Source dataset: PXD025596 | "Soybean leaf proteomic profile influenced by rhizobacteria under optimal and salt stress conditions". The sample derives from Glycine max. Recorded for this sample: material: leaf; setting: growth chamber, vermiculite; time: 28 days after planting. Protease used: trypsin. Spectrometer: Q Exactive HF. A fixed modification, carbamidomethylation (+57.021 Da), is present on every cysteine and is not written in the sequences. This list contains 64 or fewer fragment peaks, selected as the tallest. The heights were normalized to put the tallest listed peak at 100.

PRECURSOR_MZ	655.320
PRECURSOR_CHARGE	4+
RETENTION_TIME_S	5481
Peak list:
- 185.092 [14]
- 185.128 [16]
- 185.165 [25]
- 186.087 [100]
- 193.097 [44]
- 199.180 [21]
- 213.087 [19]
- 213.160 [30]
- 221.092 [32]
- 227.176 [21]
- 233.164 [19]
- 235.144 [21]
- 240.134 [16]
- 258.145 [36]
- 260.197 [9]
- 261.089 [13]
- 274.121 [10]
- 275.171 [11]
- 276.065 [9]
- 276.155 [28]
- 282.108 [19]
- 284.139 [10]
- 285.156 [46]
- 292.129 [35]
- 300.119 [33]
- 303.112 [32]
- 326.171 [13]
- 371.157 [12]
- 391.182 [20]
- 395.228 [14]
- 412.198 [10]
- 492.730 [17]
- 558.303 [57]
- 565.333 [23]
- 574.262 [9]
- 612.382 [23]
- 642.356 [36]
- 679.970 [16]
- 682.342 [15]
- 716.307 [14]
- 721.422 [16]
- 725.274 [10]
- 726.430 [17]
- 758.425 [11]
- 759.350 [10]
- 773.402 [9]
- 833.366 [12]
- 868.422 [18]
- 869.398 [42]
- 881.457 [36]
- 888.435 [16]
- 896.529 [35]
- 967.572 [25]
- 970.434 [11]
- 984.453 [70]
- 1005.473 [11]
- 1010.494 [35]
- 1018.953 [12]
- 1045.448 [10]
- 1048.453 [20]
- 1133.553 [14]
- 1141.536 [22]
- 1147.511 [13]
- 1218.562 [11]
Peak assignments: 186.087 -> b2 | 285.156 -> b3 | 869.398 -> y13++ | 258.145 -> y2-H2O | 300.119 -> PSD internal | 276.155 -> y2 | 565.333 -> b6-NH3 | 391.182 -> y3 | 282.108 -> PSD-H2O internal | 868.422 -> y6 | 682.342 -> y5 | 1018.953 -> y16++ | 371.157 -> APSD internal | 970.434 -> y15++ | 1005.473 -> y7
Proposed peptides:
- GQVILAPSDPTNEYQHWYKDEK (near certain, 99%)
Mods: none
Calculated mass: 2617.2449 Da
Matched intensity: 30%
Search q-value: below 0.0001
Neutral mass: 2617.251 Da
Order not fixed by the main ion series: G1-Q2, I4-A6, S8-D9, P10-Q15, Y18-K19, E21-K22